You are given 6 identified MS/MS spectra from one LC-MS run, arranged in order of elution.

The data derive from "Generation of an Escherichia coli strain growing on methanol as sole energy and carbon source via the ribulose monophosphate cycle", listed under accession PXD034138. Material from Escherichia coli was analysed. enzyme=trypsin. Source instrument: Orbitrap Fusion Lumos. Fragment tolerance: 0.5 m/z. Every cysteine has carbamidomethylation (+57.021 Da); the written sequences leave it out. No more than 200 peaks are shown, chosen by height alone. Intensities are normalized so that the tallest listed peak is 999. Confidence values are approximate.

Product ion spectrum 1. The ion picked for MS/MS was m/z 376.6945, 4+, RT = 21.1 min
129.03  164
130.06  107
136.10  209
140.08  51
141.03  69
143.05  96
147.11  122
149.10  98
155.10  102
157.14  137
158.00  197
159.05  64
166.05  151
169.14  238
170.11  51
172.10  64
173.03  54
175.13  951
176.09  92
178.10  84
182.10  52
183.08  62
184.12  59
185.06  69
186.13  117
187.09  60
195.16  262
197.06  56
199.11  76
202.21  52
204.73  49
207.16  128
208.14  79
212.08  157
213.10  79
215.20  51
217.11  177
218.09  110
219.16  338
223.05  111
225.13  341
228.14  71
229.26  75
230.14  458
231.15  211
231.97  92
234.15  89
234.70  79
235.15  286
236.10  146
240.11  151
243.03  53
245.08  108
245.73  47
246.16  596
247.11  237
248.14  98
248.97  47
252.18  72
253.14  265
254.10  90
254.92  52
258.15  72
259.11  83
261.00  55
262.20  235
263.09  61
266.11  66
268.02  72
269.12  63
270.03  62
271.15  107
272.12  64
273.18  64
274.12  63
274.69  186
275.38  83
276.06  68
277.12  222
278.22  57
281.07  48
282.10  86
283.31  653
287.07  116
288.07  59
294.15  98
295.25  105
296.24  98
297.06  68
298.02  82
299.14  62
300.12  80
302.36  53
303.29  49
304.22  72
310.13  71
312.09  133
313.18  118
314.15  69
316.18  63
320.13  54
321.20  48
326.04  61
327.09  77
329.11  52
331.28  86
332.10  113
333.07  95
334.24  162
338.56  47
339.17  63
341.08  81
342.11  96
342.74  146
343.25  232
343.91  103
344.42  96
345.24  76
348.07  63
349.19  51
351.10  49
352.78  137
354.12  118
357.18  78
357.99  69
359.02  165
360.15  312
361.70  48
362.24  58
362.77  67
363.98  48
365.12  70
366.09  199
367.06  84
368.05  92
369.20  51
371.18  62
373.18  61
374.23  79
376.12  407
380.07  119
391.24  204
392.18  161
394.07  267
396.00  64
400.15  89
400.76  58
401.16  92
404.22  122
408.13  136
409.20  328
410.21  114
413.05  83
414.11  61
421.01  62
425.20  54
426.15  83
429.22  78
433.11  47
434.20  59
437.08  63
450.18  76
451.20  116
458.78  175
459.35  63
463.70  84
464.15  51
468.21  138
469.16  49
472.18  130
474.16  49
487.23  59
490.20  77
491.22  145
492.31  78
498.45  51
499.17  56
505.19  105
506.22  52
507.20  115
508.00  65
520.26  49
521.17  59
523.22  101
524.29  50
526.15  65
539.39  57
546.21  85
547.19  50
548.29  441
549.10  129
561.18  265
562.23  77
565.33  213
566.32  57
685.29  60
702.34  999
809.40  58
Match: TQFNPVDHPHRR
Confidence: very high
Competing matches: nothing close
Chemical formula: C65H98N24O18
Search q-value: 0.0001
Assigned peaks: {"175.13": "y_1", "331.28": "y_2", "468.21": "y_3", "565.33": "y_4", "283.31": "y_4^2", "702.34": "y_5", "409.20": "y_6^2", "458.78": "y_7^2", "230.14": "b_2", "491.22": "b_4", "360.15": "b_3-NH3", "469.16": "y_3 13C", "566.32": "y_4 13C"}

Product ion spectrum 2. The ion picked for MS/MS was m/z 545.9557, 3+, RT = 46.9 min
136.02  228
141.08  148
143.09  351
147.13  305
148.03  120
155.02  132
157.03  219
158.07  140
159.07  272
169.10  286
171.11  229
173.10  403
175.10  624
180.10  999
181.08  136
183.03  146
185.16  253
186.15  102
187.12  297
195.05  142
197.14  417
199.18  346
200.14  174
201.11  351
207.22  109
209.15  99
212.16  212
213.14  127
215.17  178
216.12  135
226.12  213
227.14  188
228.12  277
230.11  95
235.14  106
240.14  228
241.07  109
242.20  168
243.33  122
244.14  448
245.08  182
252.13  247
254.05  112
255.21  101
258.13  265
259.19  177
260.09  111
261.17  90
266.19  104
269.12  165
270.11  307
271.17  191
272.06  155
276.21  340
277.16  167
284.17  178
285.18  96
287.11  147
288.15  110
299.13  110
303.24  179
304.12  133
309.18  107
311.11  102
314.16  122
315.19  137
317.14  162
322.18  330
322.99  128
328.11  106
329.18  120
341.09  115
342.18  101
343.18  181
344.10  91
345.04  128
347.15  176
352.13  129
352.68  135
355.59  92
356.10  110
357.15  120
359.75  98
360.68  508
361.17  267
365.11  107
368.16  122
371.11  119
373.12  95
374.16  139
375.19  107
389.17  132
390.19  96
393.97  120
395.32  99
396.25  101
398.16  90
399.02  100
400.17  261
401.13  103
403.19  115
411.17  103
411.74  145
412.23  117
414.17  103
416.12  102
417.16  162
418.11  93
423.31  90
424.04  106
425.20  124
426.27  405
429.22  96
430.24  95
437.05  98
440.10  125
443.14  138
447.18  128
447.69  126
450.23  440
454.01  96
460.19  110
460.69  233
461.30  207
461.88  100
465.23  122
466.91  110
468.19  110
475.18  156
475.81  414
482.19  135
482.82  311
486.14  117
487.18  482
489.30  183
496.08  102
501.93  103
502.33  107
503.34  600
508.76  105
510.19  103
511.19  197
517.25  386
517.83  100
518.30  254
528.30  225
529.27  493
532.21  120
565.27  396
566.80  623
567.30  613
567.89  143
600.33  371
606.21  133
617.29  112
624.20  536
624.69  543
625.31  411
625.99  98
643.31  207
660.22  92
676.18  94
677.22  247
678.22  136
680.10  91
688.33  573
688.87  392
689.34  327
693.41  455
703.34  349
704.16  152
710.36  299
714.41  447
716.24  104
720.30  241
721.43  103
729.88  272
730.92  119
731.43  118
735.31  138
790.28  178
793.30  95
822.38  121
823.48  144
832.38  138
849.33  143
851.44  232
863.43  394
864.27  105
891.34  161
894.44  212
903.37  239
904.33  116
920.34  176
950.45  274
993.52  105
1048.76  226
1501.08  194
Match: LM[+15.9949]KDVIAEPYRER
Confidence: very high
Competing matches: nothing close
Chemical formula: C71H118N20O22S
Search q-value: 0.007
Assigned peaks: {"175.10": "y_1", "460.19": "y_3", "720.30": "y_5", "360.68": "y_5^2", "849.33": "y_6", "425.20": "y_6^2", "920.34": "y_7", "460.69": "y_7^2", "517.25": "y_8^2", "566.80": "y_9^2", "624.69": "y_10^2", "688.33": "y_11^2", "389.17": "b_3", "731.43": "b_12^2", "136.02": "Y immonium", "721.43": "y_5 13C"}

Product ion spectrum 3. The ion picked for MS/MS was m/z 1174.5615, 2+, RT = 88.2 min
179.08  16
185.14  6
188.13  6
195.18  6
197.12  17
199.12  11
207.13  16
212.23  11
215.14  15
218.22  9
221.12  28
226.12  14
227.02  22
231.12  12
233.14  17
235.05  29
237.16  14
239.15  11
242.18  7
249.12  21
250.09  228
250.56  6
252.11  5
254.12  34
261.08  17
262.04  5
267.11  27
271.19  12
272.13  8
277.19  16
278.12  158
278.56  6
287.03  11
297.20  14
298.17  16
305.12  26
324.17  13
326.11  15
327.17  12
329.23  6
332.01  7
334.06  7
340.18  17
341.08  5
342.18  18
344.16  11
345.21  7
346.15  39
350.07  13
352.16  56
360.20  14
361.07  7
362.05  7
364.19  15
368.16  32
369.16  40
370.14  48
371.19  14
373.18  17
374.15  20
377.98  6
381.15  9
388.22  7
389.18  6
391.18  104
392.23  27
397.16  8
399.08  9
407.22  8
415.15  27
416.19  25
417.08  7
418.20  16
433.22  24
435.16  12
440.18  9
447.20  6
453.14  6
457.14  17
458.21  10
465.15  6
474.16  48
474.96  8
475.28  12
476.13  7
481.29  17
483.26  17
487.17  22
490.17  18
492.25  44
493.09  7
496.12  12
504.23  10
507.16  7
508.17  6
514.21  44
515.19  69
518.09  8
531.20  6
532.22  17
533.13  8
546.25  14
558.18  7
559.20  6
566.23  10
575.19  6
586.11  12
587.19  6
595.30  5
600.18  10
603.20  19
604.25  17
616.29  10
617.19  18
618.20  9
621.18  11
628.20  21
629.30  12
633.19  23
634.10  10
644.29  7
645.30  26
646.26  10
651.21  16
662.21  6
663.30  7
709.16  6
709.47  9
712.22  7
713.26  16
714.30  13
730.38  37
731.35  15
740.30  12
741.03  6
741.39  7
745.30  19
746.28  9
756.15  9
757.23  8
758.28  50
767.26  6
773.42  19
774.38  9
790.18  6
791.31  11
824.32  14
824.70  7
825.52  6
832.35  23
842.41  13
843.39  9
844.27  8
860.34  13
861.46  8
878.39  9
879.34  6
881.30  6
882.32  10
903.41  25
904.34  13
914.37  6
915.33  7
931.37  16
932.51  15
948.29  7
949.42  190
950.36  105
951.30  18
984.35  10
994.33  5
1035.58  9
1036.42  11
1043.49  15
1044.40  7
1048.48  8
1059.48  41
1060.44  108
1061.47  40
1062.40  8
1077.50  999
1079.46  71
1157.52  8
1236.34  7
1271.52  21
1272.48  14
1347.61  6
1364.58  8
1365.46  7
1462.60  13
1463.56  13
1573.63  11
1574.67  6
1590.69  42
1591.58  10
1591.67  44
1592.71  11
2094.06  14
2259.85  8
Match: NYLTEHPEATDPRDYLQSAK
Confidence: very high
Competing matches: nothing close
Chemical formula: C102H154N28O36
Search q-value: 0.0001
Assigned peaks: {"305.12": "y_3", "433.22": "y_4", "1077.50": "y_9", "1590.69": "y_14", "278.12": "b_2", "391.18": "b_3", "492.25": "b_4", "758.28": "b_6", "1271.52": "b_11", "415.15": "y_4-H2O", "1059.48": "y_9-H2O", "1060.44": "y_9-NH3", "374.15": "b_3-NH3", "474.16": "b_4-H2O", "949.42": "b_16-H2O^2", "250.09": "a_2", "730.38": "a_6", "392.23": "b_3 13C", "474.96": "b_4-H2O 13C", "493.09": "b_4 13C", "1061.47": "y_9-NH3 13C", "1272.48": "b_11 13C", "1591.58": "y_14 13C"}

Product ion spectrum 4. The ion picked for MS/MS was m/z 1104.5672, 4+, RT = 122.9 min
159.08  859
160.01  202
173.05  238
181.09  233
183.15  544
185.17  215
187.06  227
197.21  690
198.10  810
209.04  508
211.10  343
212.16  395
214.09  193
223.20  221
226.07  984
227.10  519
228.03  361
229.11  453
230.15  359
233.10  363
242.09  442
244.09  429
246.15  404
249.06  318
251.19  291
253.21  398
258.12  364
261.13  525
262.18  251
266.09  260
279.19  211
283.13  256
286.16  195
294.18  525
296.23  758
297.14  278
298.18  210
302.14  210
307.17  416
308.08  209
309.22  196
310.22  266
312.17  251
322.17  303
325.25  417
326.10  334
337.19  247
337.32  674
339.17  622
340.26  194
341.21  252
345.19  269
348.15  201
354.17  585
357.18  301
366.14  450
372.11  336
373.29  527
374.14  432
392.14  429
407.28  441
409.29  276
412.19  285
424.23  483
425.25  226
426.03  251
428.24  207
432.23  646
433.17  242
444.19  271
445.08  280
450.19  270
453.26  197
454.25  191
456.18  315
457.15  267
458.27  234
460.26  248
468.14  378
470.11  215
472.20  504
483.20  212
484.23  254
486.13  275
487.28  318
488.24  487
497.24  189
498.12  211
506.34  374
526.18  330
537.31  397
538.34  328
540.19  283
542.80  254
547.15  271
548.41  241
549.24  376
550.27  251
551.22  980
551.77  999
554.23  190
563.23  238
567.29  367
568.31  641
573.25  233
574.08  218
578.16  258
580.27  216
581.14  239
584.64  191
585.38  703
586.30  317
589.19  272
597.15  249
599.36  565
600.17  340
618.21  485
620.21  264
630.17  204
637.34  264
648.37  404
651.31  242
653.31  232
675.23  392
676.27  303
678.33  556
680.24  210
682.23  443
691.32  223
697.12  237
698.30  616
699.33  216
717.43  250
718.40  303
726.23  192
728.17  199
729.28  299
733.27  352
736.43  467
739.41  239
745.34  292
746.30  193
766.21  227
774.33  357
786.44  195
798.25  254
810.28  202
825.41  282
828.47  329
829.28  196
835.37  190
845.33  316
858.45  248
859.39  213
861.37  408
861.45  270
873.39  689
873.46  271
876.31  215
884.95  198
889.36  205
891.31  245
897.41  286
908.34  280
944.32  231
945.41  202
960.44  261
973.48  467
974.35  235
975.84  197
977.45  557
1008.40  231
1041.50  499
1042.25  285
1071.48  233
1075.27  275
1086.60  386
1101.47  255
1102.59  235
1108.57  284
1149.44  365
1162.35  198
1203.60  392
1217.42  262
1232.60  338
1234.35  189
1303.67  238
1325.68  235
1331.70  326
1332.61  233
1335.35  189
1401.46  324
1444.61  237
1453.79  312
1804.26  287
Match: KPVVLQAHLDMVPQKNNDTVHDFTKDPIQPYIDGEWVK
Confidence: high
Competing matches: nothing close
Chemical formula: C200H308N52O59S
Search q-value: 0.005
Assigned peaks: {"246.15": "y_2", "432.23": "y_3", "618.21": "y_5", "733.27": "y_6", "1234.35": "y_10", "1444.61": "y_12", "226.07": "b_2", "325.25": "b_3", "424.23": "b_4", "537.31": "b_5", "736.43": "b_7", "873.39": "b_8", "1101.47": "b_10", "551.22": "b_10^2", "1232.60": "b_11", "1331.70": "b_12", "198.10": "a_2", "159.08": "W immonium", "433.17": "y_3 13C", "1332.61": "b_12 13C"}

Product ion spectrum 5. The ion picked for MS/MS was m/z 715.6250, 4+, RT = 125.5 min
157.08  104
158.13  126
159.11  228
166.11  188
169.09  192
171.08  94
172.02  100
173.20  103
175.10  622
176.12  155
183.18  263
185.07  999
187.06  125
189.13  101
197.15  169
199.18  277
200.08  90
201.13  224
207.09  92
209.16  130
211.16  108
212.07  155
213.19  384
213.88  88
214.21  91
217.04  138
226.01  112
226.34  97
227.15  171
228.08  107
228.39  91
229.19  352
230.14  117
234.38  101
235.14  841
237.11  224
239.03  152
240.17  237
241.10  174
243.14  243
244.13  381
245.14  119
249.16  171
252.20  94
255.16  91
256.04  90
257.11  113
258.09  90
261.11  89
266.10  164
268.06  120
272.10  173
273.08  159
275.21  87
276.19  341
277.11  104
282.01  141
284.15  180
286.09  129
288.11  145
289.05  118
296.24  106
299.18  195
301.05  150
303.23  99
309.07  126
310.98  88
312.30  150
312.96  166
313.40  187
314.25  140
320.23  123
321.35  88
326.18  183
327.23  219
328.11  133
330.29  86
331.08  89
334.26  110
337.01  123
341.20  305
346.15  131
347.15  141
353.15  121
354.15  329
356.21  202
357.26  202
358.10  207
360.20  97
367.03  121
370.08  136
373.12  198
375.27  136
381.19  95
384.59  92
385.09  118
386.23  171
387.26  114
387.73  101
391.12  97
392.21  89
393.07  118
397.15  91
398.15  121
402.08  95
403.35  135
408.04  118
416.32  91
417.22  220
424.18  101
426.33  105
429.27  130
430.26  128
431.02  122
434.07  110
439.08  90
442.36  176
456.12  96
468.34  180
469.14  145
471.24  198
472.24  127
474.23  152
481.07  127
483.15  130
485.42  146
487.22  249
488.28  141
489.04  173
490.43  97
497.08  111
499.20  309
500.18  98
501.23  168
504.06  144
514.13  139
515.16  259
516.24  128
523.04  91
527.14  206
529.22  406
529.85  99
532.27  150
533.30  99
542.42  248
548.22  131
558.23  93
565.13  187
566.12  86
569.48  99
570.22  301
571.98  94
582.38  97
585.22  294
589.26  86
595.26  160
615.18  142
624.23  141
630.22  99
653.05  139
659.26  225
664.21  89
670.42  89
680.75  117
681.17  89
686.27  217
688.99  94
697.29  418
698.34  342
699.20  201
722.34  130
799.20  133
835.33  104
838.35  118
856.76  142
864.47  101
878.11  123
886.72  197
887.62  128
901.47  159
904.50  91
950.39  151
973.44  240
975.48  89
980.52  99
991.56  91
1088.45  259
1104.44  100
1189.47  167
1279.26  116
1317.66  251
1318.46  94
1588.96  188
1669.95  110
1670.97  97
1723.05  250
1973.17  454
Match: VLPENWWQHPAALGATDSDIEIIKR
Confidence: high
Competing matches: nothing close
Chemical formula: C130H199N35O38
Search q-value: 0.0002
Assigned peaks: {"175.10": "y_1", "303.23": "y_2", "416.32": "y_3", "529.22": "y_4", "973.44": "y_8", "1088.45": "y_9", "1189.47": "y_10", "1317.66": "y_12", "659.26": "y_12^2", "1669.95": "y_16", "213.19": "b_2", "439.08": "b_4", "1279.26": "b_23^2", "185.07": "a_2", "886.72": "b_16^2 or y_7", "159.11": "W immonium", "1318.46": "y_12 13C", "1670.97": "y_16 13C"}

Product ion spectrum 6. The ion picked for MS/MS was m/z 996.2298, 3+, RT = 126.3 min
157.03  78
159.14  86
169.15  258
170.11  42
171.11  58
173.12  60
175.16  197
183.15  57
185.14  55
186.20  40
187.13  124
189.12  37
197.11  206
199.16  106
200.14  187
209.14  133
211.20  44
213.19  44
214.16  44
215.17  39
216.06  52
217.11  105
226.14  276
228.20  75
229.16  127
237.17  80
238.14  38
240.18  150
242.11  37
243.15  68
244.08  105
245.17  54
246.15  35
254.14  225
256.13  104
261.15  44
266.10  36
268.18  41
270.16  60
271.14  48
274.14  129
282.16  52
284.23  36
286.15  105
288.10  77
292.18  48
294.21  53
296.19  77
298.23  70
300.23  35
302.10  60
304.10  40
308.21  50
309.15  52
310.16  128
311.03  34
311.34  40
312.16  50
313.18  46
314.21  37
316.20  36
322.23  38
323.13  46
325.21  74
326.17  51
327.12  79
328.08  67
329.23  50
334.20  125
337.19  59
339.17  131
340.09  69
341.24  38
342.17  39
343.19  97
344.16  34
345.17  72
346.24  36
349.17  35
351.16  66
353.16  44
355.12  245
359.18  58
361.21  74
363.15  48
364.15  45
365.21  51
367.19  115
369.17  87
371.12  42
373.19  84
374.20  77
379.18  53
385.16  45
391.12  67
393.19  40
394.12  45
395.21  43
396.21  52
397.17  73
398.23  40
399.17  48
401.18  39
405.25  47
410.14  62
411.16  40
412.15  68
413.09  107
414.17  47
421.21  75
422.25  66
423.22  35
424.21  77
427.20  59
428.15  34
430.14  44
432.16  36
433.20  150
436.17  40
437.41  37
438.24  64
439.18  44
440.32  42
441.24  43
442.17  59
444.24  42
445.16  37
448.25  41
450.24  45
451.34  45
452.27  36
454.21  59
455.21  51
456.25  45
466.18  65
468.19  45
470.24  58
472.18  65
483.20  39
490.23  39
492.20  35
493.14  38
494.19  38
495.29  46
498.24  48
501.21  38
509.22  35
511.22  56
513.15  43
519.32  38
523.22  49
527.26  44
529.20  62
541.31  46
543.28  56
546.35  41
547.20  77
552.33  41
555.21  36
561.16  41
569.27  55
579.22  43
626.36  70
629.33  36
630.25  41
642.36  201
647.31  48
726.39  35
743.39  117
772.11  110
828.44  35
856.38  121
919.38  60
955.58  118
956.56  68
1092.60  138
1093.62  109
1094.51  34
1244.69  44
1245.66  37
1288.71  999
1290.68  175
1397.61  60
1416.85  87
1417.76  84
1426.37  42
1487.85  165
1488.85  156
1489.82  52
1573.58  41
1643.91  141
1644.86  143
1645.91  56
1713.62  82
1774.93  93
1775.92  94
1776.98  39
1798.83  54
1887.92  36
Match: VSSSEGVTVGPVLMGVAKPVHVLTPIASVR
Confidence: very high
Competing matches: nothing close
Chemical formula: C133H228N36O39S
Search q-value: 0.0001
Assigned peaks: {"175.16": "y_1", "432.16": "y_4", "217.11": "y_4^2", "642.36": "y_6", "743.39": "y_7", "856.38": "y_8", "955.58": "y_9", "1092.60": "y_10", "1288.71": "y_12", "1416.85": "y_13", "1487.85": "y_14", "1643.91": "y_16", "1774.93": "y_17", "187.13": "b_2", "490.23": "b_5", "547.20": "b_6", "527.26": "y_5-H2O", "169.15": "b_2-H2O", "472.18": "b_5-H2O", "529.20": "b_6-H2O", "159.14": "a_2", "256.13": "b_3-H2O or y_2-H2O", "274.14": "y_2 or b_3", "343.19": "y_3-H2O or b_4-H2O", "956.56": "y_9 13C", "1093.62": "y_10 13C", "1417.76": "y_13 13C", "1488.85": "y_14 13C", "1644.86": "y_16 13C", "1775.92": "y_17 13C"}